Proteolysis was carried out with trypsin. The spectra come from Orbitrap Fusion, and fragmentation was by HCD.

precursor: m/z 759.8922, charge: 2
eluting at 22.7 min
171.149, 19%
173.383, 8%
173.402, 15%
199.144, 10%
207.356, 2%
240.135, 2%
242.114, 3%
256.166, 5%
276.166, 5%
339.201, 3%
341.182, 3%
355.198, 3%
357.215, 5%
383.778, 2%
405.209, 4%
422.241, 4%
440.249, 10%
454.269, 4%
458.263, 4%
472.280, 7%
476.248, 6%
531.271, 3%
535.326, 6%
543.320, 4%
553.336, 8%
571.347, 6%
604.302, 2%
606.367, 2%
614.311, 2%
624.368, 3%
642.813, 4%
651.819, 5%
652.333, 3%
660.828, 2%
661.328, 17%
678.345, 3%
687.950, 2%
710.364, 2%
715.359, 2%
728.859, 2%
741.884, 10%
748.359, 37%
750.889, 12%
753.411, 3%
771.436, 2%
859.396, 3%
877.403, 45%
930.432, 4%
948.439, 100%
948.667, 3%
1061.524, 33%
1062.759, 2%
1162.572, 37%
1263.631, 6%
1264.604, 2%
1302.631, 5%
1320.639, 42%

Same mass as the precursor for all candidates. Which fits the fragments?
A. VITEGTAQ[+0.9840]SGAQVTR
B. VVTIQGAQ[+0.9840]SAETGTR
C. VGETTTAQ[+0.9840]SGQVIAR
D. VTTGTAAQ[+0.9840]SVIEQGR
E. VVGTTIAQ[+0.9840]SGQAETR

E, i.e. VVGTTIAQ[+0.9840]SGQAETR. Matched b and y ions per candidate: 2 for A, 5 for B, 1 for C, 2 for D and 21 for E.

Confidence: secure
Peak identities: {"a2": 171.149, "b2": 199.144, "b3": 256.166, "y2": 276.166, "b4-H2O": 339.201, "b4": 357.215, "y3": 405.209, "b5-H2O": 440.249, "b5": 458.263, "y4": 476.248, "y10 2+": 531.271, "b6-H2O": 553.336, "b6": 571.347, "y5": 604.302, "b7-H2O": 624.368, "y13-H2O 2+": 651.819, "y13 2+": 660.828, "y6": 661.328, "y14 2+": 710.364, "y7": 748.359, "precursor-H2O 2+": 750.889, "b8-H2O": 753.411, "b8": 771.436, "y8-H2O": 859.396, "y8": 877.403, "y9-H2O": 930.432, "y9": 948.439, "y10": 1061.524, "y11": 1162.572, "y12": 1263.631, "y13-H2O": 1302.631, "y13": 1320.639}